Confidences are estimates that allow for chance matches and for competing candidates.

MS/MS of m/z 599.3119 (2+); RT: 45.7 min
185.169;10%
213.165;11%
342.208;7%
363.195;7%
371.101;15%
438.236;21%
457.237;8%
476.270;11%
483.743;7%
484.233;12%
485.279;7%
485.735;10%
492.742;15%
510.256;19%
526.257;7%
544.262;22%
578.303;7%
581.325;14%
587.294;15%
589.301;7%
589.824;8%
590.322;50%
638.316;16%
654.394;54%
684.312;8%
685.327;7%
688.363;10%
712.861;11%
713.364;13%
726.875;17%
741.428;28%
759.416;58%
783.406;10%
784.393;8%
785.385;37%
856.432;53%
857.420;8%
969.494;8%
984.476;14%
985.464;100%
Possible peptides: {"LVQ[Deamidated]AFQFTDK": "confident, 98%"}
PTMs: deamidation on Q3
Chemical formula: C56H84N12O17
Share of listed intensity explained: 34%
Cleavages seen: 5 of 9
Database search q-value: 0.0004
Protein match: Peroxiredoxin-1 (PRDX1, Q06830)
Protein positions: 159-168
Organism: Homo sapiens
Precursor neutral mass: 1196.609 Da
Stretches of unproven order: L1-V2, F7-K10
Ions assigned: y8 (985.464), y7 (856.432), y6 (785.385), y4 (510.256), y5 (638.316), y8-H2O(2+) (484.233), b6 (688.363), b3 (342.208)

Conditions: Sample species: Homo sapiens. Sample details: material: cerebral cortex; time: adult. The sample was digested using trypsin. The mass spectrometer used was LTQ Orbitrap Velos, with CID as the fragmentation method.